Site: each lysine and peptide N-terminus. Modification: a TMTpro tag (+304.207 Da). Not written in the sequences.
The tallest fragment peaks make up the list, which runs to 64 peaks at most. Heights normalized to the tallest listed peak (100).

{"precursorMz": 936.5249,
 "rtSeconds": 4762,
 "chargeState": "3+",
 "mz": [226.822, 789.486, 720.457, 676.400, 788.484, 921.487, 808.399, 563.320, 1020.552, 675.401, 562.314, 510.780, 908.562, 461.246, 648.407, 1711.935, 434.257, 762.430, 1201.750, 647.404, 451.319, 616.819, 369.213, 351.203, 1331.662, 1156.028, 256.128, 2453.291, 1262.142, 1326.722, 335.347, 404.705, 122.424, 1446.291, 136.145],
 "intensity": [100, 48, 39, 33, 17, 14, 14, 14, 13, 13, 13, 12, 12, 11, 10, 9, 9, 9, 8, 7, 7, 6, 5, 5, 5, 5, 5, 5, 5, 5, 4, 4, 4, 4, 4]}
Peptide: TSGEELVETDAVAPSAILPTAK
P(correct): 0.90
Alternatives: n/a
Modifications: only the fixed ones
Theoretical neutral mass: 2806.5461 Da
Bonds covered: 6 of 21
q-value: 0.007
Protein match: CDP-D-glucose-4,6-dehydratase (rfbG, Q6MMG6)
Species: Bdellovibrio bacteriovorus
Precursor neutral mass: 2806.553 Da
Order not shown by the fragments: T1-E5, E8-A13, P14-L18, P19-A21
Peak assignments: 451.32: y1; 720.46: y4; 1201.75: y9; 808.40: b5; 921.49: b6; 1020.55: b7; 256.13: internal APS; 369.21: internal PSAI

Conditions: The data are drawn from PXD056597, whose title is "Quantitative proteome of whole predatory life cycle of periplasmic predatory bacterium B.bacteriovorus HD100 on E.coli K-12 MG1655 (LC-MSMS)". organism=Bdellovibrio bacteriovorus HD100. Recorded for this sample: strain: HD100 and K-12 MG1655; material: cell pellet; genotype: wild type; medium: Ca/HEPES buffer. The protein sample was treated with trypsin for digestion. Instrument: Orbitrap Fusion Lumos.